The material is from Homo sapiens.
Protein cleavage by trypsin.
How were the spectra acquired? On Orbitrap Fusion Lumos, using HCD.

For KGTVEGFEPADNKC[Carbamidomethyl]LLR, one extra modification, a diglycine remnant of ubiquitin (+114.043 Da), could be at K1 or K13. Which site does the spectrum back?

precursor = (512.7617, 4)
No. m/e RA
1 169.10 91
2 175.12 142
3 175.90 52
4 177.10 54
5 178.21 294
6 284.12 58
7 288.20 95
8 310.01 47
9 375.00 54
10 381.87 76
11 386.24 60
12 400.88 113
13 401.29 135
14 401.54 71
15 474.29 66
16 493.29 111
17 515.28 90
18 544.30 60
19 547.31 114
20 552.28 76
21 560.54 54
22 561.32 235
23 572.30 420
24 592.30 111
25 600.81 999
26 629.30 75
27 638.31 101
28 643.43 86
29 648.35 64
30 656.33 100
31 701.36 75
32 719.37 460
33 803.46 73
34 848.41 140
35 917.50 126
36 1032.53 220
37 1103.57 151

Modification at K13 explains b6+ at 572.30, y9++ at 600.81 and b7+ at 719.37; modification at K1 does not. The site is K13: KGTVEGFEPADNK[GG]C[Carbamidomethyl]LLR.

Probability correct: 99%
Peak assignments: 175.12 (y1+); 288.20 (y2+); 401.29 (y3+); 561.32 (y4+); 803.46 (y5+); 917.50 (y6+); 1032.53 (y7+); 1103.57 (y8+); 552.28 (y8++); 600.81 (y9++); 400.88 (y9+++); 386.24 (b4+); 515.28 (b5+); 572.30 (b6+); 719.37 (b7+); 848.41 (b8+); 592.30 (y9-NH3++); 656.33 (y10-H2O++); 169.10 (b2-NH3+); 701.36 (b7-H2O+); 284.12 (internal PAD)